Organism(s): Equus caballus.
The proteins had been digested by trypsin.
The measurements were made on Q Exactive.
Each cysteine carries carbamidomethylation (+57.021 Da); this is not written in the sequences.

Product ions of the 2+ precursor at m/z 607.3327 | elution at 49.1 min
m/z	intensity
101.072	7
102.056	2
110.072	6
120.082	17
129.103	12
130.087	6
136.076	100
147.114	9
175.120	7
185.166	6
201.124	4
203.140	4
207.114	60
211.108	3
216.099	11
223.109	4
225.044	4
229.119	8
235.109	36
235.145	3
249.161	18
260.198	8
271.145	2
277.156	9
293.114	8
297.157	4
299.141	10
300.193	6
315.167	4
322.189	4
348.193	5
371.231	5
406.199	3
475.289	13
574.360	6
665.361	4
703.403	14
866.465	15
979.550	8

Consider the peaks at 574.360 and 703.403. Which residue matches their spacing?
Between the peaks lies a gap of 129.043, matching glutamate (E), for which the residue mass is 129.043.

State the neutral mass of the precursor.
1212.651 Da. Working: subtract the proton mass 1.00728 from the m/z, then multiply by 2.

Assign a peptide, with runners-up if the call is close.
1) AYLYEVSQLK | 0.99

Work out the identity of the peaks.
imm Q: 101.072
imm E: 102.056
y1-H2O: 129.103
y1-NH3: 130.087
imm Y: 136.076
y1: 147.114
EV-CO internal: 201.124
a2: 207.114
EV-H2O internal: 211.108
SQ internal: 216.099
EV internal: 229.119
b2: 235.109
YL-CO internal: 249.161
y2: 260.198
YL internal: 277.156
YE internal: 293.114
VSQ-H2O internal: 297.157
VSQ internal: 315.167
b3: 348.193
y3-NH3: 371.231
LYE internal: 406.199
y4: 475.289
y5: 574.360
y6: 703.403
y7: 866.465
y8: 979.550

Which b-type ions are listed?
b2 and b3.

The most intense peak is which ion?
Peak at m/z 136.076, assigned imm Y: the immonium ion of tyrosine.

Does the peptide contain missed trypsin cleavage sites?
It has none.

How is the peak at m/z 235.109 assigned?
m/z 235.109 is due to b2, that is, the first 2 residues (AY), charge 1+.